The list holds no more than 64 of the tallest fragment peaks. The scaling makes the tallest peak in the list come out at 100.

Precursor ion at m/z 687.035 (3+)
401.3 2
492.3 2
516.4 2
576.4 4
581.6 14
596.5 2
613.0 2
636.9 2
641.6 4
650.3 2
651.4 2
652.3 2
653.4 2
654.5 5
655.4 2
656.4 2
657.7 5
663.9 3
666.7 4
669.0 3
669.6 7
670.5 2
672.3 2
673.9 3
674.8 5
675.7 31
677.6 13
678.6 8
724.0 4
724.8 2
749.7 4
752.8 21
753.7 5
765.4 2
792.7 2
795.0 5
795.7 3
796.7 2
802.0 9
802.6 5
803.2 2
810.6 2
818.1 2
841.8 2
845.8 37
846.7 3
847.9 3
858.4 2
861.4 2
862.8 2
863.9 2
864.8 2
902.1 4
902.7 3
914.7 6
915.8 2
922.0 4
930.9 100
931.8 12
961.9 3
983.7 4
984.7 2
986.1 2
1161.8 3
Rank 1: AQGLSVGSSLVEEDKIDLAK
Match probability: 99%
Mods: none
Molecular formula: C88H151N23O33
Intensity explained: 43%
Backbone bonds with an ion: 6 of 19
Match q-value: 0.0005
Peak labels:
724.0	y(13)++
752.8	y(14)++
802.0	y(15)++
845.8	y(16)++
902.1	y(17)++
930.9	y(18)++

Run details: Species sampled: Selaginella moellendorffii. The sample: run type: fraction series; material: green tissue; extract: native protein extract, size exclusion chromatography; fraction: SEC fraction 26. Proteolysis was carried out with trypsin. Mass spectrometer used: Orbitrap Fusion Lumos. Fragment tolerance: 0.5 m/z.